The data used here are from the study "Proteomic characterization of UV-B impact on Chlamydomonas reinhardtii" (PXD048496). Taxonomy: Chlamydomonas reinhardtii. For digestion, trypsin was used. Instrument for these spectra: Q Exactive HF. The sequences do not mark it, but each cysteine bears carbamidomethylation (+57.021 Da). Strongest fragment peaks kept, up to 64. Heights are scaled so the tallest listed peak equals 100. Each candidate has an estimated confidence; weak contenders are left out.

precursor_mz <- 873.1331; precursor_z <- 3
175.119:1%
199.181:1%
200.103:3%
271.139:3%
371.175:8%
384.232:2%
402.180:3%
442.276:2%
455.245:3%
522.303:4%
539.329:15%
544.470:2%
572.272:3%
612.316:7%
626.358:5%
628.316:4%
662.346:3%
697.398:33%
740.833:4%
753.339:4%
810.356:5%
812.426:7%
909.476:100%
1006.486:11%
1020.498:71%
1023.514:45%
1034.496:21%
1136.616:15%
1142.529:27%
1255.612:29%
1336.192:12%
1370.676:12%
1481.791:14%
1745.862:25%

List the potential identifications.
  AQALADEAKEDLLLINPDASPPVAR - 0.99

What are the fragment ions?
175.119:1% y1
199.181:1% ?
200.103:3% b2
271.139:3% b3
371.175:8% ?
384.232:2% ?
402.180:3% ?
442.276:2% y4
455.245:3% y9 2+
522.303:4% y5-NH3
539.329:15% y5
544.470:2% ?
572.272:3% ?
612.316:7% ?
626.358:5% y6
628.316:4% b12 2+
662.346:3% ?
697.398:33% y7
740.833:4% ?
753.339:4% b8-NH3
810.356:5% ?
812.426:7% y8
909.476:100% y9
1006.486:11% y10-NH3
1020.498:71% ?
1023.514:45% y10
1034.496:21% ?
1136.616:15% y11
1142.529:27% b11
1255.612:29% b12
1336.192:12% ?
1370.676:12% ?
1481.791:14% b14
1745.862:25% ?

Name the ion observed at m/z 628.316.
m/z 628.316 is assigned as b12 2+, that is, the first 12 residues (AQALADEAKEDL), charge 2+.

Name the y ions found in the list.
y1, y4, y5, y6, y7, y8, y9, y10 and y11.

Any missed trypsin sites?
1: after K9.

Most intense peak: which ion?
Peak m/z 909.476 -> y9: the last 9 residues (PDASPPVAR), charge 1+.